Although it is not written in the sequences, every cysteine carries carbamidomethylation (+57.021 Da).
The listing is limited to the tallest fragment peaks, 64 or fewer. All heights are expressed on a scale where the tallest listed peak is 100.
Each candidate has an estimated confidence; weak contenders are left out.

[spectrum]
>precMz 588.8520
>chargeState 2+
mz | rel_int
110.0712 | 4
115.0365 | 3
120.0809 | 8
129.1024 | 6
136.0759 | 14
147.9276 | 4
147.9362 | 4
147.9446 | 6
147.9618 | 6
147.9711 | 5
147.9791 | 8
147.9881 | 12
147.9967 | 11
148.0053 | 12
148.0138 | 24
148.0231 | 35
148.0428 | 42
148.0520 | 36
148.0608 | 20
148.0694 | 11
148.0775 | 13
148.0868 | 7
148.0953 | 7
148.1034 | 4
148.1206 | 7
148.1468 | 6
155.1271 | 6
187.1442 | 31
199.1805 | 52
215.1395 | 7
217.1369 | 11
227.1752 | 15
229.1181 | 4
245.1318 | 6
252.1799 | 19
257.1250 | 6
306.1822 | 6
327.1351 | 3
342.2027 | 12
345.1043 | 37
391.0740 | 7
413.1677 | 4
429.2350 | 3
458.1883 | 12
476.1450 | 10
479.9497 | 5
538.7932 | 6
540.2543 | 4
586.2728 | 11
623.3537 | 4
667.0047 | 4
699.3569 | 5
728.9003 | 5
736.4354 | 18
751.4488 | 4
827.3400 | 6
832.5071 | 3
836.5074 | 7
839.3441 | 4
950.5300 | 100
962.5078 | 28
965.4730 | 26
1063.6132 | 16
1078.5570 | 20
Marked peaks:
mz,ion
155.13,y1
252.18,y2
623.35,y5
736.44,y6
950.53,y8
1063.61,y9
227.18,b2
342.20,b3
199.18,a2
Peptide matches:
1. ILDVLEEIPK[Label:13C(6)15N(2)], 0.99
Formula: C48[13C]6H93N9[15N]2O17
Calculated monoisotopic mass: 1175.6893 Da
Mass error: +0.1 ppm
Share of listed intensity explained: 29%
Cleavages seen: 7 of 9
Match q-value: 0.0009
Protein's organism: Homo sapiens
Neutral mass: 1175.689 Da
Residues whose order the peaks leave open: E6-I8

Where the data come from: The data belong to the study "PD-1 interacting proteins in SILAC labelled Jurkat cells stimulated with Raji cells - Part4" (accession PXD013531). Sample source (organism): Homo sapiens. Sample details: strain: Jurkat T cells with heavy-labelled Raji B cells; material: PD-1-OST affinity-purified complexes from cell lysate; extract: Strep-Tactin affinity purification. The peptides come from proteins digested with trypsin. What were the spectra measured on? Orbitrap Fusion Lumos. Peaks come from MaxQuant's processed lists, in which most multiply charged fragments are given as 1+.